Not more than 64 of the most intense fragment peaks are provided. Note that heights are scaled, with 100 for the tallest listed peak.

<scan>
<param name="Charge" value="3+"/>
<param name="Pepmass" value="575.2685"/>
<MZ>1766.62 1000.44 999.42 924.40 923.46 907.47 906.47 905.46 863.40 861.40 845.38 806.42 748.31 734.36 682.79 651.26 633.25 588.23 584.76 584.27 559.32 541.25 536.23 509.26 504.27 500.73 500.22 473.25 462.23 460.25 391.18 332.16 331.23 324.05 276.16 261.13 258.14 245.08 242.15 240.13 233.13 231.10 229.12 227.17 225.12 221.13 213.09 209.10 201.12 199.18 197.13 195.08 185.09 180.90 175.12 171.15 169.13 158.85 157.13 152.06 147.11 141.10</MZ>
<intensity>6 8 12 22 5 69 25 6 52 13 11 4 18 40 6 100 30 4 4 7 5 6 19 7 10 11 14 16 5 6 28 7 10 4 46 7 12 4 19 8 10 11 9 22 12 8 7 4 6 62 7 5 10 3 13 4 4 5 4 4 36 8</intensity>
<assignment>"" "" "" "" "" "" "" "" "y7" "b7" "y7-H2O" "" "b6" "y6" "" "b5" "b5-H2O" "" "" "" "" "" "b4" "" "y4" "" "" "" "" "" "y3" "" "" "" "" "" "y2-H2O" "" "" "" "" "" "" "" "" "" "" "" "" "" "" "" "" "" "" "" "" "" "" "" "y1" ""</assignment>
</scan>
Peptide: KYDEDPIETEIDEK (secure)
Modified residues: none
Bond coverage: 8 of 13
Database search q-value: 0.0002
Protein: RNA polymerase II-associated factor 1 homolog (pafo-1, P90783)
Precursor neutral mass: 1722.784 Da
Residues whose order the peaks leave open: K1-E4, T9-E10, D12-E13

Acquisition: Sample: Caenorhabditis elegans. Experimental condition: material: whole worm lysate, RNA bait pulldown; time: gravid adult; medium: NGM plates with E. coli HB101. Peptides were produced with trypsin as the protease. The mass spectrometer used for acquisition was Q Exactive. The software merged each recognised isotope cluster into one peak at charge 1.